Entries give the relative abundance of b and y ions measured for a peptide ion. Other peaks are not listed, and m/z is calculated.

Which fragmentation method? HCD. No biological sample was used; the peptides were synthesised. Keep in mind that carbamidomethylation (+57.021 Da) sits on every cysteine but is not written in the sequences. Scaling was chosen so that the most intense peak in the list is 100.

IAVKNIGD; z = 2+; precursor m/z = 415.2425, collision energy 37
```
[134.045, 69] (y1)
[185.128, 100] (b2)
[191.066, 40] (y2)
[284.197, 6] (b3)
[304.150, 8] (y3)
[412.292, 5] (b4)
[418.193, 17] (y4)
[526.335, 73] (b5)
[546.288, 99] (y5)
[639.419, 2] (b6)
[645.357, 49] (y6)
[716.394, 41] (y7)
```

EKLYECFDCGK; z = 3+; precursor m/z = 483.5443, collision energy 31
```
[147.113, 11] (y1)
[204.134, 22] (y2)
[240.100, 1] (y4++)
[258.145, 5] (b2)
[313.634, 4] (y5++)
[332.171, 1] (b5++)
[364.165, 68] (y3)
[371.229, 6] (b3)
[393.649, 7] (y6++)
[479.192, 100] (y4)
[534.292, 6] (b4)
[626.260, 89] (y5)
[660.292, 2] (y10++)
[663.335, 7] (b5)
[786.291, 33] (y6)
[823.365, 3] (b6)
[915.333, 5] (y7)
```

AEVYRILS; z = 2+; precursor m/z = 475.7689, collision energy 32
```
[106.050, 6] (y1)
[201.087, 56] (b2)
[219.134, 3] (y2)
[300.155, 3] (b3)
[310.164, 6] (b5++)
[488.319, 11] (y4)
[619.320, 24] (b5)
[651.382, 64] (y5)
[732.404, 16] (b6)
[750.451, 100] (y6)
[845.488, 4] (b7)
[879.493, 8] (y7)
```

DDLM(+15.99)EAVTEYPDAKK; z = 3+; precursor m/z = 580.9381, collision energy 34
```
[147.113, 17] (y1)
[231.061, 17] (b2)
[275.208, 10] (y2)
[279.666, 22] (y5++)
[344.145, 12] (b3)
[346.245, 23] (y3)
[361.198, 8] (y6++)
[461.272, 12] (y4)
[476.243, 5] (y8++)
[491.181, 8] (b4)
[525.777, 2] (y9++)
[558.325, 100] (y5)
[620.223, 11] (b5)
[625.817, 2] (y11++)
[691.260, 15] (b6)
[699.334, 8] (y12++)
[721.388, 36] (y6)
[755.877, 2] (y13++)
[790.329, 4] (b7)
[850.430, 20] (y7)
[891.376, 1] (b8)
[951.478, 43] (y8)
[1020.419, 1] (b9)
[1050.547, 15] (y9)
[1121.584, 8] (y10)
[1250.626, 5] (y11)
```

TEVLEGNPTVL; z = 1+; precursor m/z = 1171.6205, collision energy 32
```
[132.102, 1] (y1)
[231.098, 74] (b2)
[231.170, 19] (y2)
[330.166, 100] (b3)
[332.218, 5] (y3)
[429.271, 83] (y4)
[443.250, 30] (b4)
[543.314, 4] (y5)
[572.293, 17] (b5)
[629.314, 18] (b6)
[743.357, 16] (b7)
[840.410, 3] (b8)
[941.457, 3] (b9)
[1040.526, 2] (b10)
```

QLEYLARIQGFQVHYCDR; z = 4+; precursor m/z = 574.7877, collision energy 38
```
[175.119, 42] (y1)
[242.150, 7] (b2)
[290.146, 6] (y2)
[375.653, 43] (y5++)
[425.187, 5] (y6++)
[450.177, 31] (y3)
[489.217, 1] (y7++)
[550.604, 11] (y13+++)
[588.298, 9] (y14+++)
[591.261, 4] (y9++)
[613.240, 100] (y4)
[642.653, 6] (y15+++)
[660.359, 4] (b11++)
[685.667, 5] (y16+++)
[711.833, 1] (y11++)
[750.299, 77] (y5)
[789.883, 2] (y12++)
[825.402, 8] (y13++)
[849.367, 27] (y6)
[881.944, 10] (y14++)
[963.476, 7] (y15++)
[977.426, 7] (y7)
[1027.997, 3] (y16++)
[1181.516, 3] (y9)
```

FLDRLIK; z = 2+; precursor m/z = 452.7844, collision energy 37
```
[147.113, 47] (y1)
[260.197, 10] (y2)
[261.160, 12] (b2)
[265.195, 2] (y4++)
[266.648, 8] (b4++)
[373.281, 4] (y3)
[376.187, 4] (b3)
[379.250, 6] (y6++)
[529.382, 32] (y4)
[532.288, 95] (b4)
[644.409, 100] (y5)
[645.372, 59] (b5)
[757.493, 82] (y6)
```

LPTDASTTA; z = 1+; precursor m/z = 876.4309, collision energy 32
```
[191.103, 14] (y2)
[211.144, 41] (b2)
[292.150, 7] (y3)
[312.192, 22] (b3)
[427.219, 80] (b4)
[498.256, 100] (b5)
[565.246, 3] (y6)
[585.288, 36] (b6)
[686.336, 14] (b7)
[763.347, 44] (y8)
[787.383, 7] (b8)
```

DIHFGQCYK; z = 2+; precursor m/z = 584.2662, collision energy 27
```
[147.113, 4] (y1)
[229.118, 2] (b2)
[310.176, 4] (y2)
[366.177, 30] (b3)
[470.207, 100] (y3)
[513.246, 6] (b4)
[526.753, 14] (y8++)
[570.267, 1] (b5)
[598.265, 1] (y4)
[655.287, 24] (y5)
[698.326, 2] (b6)
[802.355, 40] (y6)
[858.356, 4] (b7)
[939.414, 10] (y7)
[1021.420, 2] (b8)
```

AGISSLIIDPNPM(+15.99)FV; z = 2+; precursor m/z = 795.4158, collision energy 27
```
[242.150, 3] (b3)
[265.155, 25] (y2)
[329.182, 7] (b4)
[412.190, 5] (y3)
[416.214, 8] (b5)
[509.243, 100] (y4)
[529.298, 38] (b6)
[623.286, 6] (y5)
[642.382, 52] (b7)
[720.339, 45] (y6)
[755.466, 24] (b8)
[835.365, 57] (y7)
[870.493, 14] (b9)
[948.450, 11] (y8)
[1061.534, 9] (y9)
[1081.589, 28] (b11)
[1261.650, 4] (y11)
[1325.677, 8] (b13)
```

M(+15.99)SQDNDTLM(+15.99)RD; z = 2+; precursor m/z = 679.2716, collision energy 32
```
[235.075, 63] (b2)
[290.146, 52] (y2)
[363.133, 36] (b3)
[437.181, 50] (y3)
[478.160, 15] (b4)
[550.265, 47] (y4)
[651.313, 72] (y5)
[766.340, 48] (y6)
[880.383, 74] (y7)
[995.410, 100] (y8)
[1123.468, 40] (y9)
[1210.500, 23] (y10)
```